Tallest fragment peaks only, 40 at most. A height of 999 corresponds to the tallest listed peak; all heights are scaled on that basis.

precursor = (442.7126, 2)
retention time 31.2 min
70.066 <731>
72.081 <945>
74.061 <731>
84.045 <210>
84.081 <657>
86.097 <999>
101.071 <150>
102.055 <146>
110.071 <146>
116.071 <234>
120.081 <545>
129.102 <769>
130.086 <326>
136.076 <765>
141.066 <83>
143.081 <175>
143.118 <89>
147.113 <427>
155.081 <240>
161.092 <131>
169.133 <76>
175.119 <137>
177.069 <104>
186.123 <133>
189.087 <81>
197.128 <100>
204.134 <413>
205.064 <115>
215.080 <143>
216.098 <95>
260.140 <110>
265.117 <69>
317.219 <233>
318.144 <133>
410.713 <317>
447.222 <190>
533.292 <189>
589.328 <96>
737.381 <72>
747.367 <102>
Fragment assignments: imm(E-H2O) 84.045; imm(K-NH3) 84.081; imm(L/I) 86.097; imm(E) 102.055; imm(F) 120.081; y1-H2O 129.102; y1-NH3 130.086; b2-CH4SO 141.066; y1 147.113; a2 177.069; y2-H2O 186.123; y2 204.134; b2 205.064; y3 317.219; parent-CH4SO++ 410.713; y5 533.292; y7 737.381
Best candidate: M[Oxidation]GFSELGK (confident)
PTMs: oxidation on M1
Calculated monoisotopic mass: 883.4110 Da
Mass error: -0.3 ppm
Share of listed intensity explained: 50%
Bonds covered: 6 of 7
Stretches of unproven order: S4-E5

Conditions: Taxonomy: Phaeocystis antarctica. The sample was digested using trypsin. The mass spectrometer was Q Exactive.